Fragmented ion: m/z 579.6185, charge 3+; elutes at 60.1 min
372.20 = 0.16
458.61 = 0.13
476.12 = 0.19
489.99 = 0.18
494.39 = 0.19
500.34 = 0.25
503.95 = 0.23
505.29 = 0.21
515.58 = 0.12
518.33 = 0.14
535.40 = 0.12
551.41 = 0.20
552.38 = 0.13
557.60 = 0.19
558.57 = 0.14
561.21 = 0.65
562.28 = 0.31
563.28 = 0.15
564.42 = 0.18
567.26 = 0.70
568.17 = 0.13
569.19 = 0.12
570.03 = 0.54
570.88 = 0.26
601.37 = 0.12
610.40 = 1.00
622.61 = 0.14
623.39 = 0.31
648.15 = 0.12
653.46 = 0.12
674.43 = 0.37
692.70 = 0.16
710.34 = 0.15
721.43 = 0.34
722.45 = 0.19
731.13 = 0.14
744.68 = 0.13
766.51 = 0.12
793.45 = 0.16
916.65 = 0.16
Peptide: EFIQPISEGIEEAM(ox)K (secure)
Mods: oxidation on M14
Molecular formula: C76H121N17O27S
Calculated monoisotopic mass: 1735.8339 Da
Precursor error: -0.1 ppm
Matched intensity: 33%
Protein: Elongation factor G (fusA, A0A1M5ZRX4)
Protein positions: 549-563
Protein's organism: Butyrivibrio fibrisolvens
Precursor neutral mass: 1735.834 Da
Stretches of unproven order: E1-F2, P5-I6, S7-E8, G9-I10, E12-K15
Identified fragments:
372.20 = 0.16 <b3-H2O>
458.61 = 0.13 <?>
476.12 = 0.19 <?>
489.99 = 0.18 <?>
494.39 = 0.19 <y4>
500.34 = 0.25 <b4-H2O>
503.95 = 0.23 <?>
505.29 = 0.21 <y9^2>
515.58 = 0.12 <?>
518.33 = 0.14 <b4>
535.40 = 0.12 <?>
551.41 = 0.20 <?>
552.38 = 0.13 <?>
557.60 = 0.19 <?>
558.57 = 0.14 <?>
561.21 = 0.65 <?>
562.28 = 0.31 <?>
563.28 = 0.15 <?>
564.42 = 0.18 <?>
567.26 = 0.70 <?>
568.17 = 0.13 <?>
569.19 = 0.12 <?>
570.03 = 0.54 <?>
570.88 = 0.26 <?>
601.37 = 0.12 <?>
610.40 = 1.00 <y11^2>
622.61 = 0.14 <b11^2>
623.39 = 0.31 <y5>
648.15 = 0.12 <?>
653.46 = 0.12 <?>
674.43 = 0.37 <y12^2>
692.70 = 0.16 <?>
710.34 = 0.15 <?>
721.43 = 0.34 <?>
722.45 = 0.19 <?>
731.13 = 0.14 <y13^2>
744.68 = 0.13 <?>
766.51 = 0.12 <?>
793.45 = 0.16 <y7>
916.65 = 0.16 <?>

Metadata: Sample details: medium: YCFA medium. Protein digestion was performed with trypsin. Precursors were fragmented using CID. Fragments were measured at unit resolution, so match them within 0.5 m/z.